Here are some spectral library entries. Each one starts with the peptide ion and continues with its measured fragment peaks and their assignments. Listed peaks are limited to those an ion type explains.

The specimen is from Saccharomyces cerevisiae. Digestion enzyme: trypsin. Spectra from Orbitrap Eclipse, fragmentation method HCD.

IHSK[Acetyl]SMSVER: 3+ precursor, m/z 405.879
  126.092  100 imm. K(ac)-NH3
  158.093  14 y1-NH3
  175.120  96 y1
  251.151  29 b2
  287.136  11 y2-NH3
  304.163  27 y2
  338.183  10 b3
  403.231  22 y3
  490.264  74 y4
  577.311  16 b5-H2O
  595.322  14 b5
  621.304  13 y5
Confidence: 0.99

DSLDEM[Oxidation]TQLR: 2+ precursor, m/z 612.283
  175.072  26 a2
  175.120  47 y1
  203.067  25 b2
  288.204  14 y2
  298.141  27 b3-H2O
  416.263  11 y3
  517.311  24 y4
  600.349  17 y5-CH4SO
  664.346  33 y5
  729.391  22 y6-CH4SO
  793.389  42 y6
  844.417  62 y7-CH4SO
  908.416  100 y7
  1021.501  13 y8
Confidence: 0.99

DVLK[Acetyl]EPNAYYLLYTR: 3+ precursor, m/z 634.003
  175.120  36 y1
  187.108  42 a2
  199.181  17 int. LL-CO
  215.104  20 b2
  227.176  16 int. LL
  283.141  15 int. PNA
  284.198  14 int. LK[Acetyl]
  300.157  18 int. K[Acetyl]E
  413.240  13 int. LK[Acetyl]E
  439.231  54 y3
  498.294  16 b4
  552.315  82 y4
  627.337  16 b5
  665.399  87 y5
  828.463  100 y6
  909.470  39 b8
  991.526  36 y7
  1072.530  18 b9
  1273.663  24 y10
Confidence: 0.99

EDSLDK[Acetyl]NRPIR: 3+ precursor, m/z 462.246
  126.092  25 imm. K(ac)-NH3
  175.120  29 y1
  217.083  4 a2
  227.067  7 b2-H2O
  286.141  4 int. DK[Acetyl]
  328.205  9 y5++
  385.257  12 y3
  413.258  43 y6++
  470.771  100 y7++
  527.313  27 y8++
  570.829  45 y9++
  628.342  12 y10++
  638.374  11 y5-NH3
  923.506  6 y7-NH3
Confidence: 0.99

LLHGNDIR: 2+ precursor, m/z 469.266
  110.071  50 imm. H
  158.093  13 y1-NH3
  175.119  69 y1
  199.181  16 a2
  288.204  100 y2
  356.181  58 y6++
  364.236  10 b3
  424.158  45 int. HGND
  574.295  63 y5
  650.326  7 b6
  711.354  38 y6
Confidence: 0.95